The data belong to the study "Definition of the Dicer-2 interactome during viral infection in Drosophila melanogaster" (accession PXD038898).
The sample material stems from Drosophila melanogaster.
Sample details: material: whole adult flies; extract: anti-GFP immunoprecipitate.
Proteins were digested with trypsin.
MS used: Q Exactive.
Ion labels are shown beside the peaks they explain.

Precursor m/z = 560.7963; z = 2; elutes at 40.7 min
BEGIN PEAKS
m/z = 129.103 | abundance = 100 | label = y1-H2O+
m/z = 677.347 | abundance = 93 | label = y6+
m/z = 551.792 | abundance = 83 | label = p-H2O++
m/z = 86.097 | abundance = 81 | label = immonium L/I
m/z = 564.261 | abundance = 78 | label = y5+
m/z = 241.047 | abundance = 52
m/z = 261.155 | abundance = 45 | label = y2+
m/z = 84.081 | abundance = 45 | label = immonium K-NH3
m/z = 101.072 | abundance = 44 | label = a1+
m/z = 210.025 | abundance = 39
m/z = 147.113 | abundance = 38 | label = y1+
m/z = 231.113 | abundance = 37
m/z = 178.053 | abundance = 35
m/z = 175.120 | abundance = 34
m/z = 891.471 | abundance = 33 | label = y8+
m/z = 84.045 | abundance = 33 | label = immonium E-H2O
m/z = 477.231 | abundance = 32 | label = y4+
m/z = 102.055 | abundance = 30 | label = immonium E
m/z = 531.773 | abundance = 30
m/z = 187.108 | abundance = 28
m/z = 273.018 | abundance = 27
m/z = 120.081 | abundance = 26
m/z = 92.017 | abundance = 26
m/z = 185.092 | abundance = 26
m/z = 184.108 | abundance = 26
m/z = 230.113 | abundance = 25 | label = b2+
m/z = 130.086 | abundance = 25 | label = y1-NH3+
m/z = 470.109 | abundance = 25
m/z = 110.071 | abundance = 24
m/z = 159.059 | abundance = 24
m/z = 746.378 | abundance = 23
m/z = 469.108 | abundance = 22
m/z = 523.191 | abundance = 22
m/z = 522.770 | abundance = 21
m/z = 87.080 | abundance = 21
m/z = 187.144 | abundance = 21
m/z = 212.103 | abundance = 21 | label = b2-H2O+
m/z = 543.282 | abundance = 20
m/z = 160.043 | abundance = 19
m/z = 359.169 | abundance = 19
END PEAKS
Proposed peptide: QTTILSSENK
Match confidence: 99%
Mods: none | Molecular formula: C46H81N13O19 | Mass error: +0.8 ppm | Bond coverage: 6 of 9 | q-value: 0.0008 | Protein's organism: Drosophila melanogaster | Observed mass: 1119.578 Da | Order not shown by the fragments: Q1-T2, T3-I4, S7-E8